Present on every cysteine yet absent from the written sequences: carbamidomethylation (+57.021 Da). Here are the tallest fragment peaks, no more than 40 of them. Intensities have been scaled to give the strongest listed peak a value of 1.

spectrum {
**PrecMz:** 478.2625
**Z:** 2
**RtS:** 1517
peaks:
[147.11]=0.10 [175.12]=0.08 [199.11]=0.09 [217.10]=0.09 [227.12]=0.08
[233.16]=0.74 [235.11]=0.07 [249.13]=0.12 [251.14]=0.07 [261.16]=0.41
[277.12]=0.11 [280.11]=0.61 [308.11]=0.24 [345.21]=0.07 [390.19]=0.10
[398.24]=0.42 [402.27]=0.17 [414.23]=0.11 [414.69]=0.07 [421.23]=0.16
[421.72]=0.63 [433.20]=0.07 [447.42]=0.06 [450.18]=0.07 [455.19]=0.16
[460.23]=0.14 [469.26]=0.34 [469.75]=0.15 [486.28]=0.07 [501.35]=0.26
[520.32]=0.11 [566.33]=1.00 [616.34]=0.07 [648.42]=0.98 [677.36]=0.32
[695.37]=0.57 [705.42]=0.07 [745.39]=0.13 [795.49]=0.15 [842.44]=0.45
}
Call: CFFVVRK
Estimated confidence: more likely than not, 65%
Also possible: IFEPAPGPK [less likely, 10%]
The evidence is split between these peptides.
Peak assignments, taking the likeliest candidate: {"y5": 648.42, "a2": 280.11, "y6^2": 398.24, "prec-H2O^2": 469.26, "y4": 501.35, "b2": 308.11, "prec-NH3^2": 469.75, "y6": 795.49}

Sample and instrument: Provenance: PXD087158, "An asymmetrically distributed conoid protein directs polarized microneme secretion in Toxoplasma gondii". The specimen is from Toxoplasma gondii ME49. Experimental condition: extract: streptavidin enrichment of biotinylated proteins, in-gel tryptic digest. The peptides result from digestion with trypsin.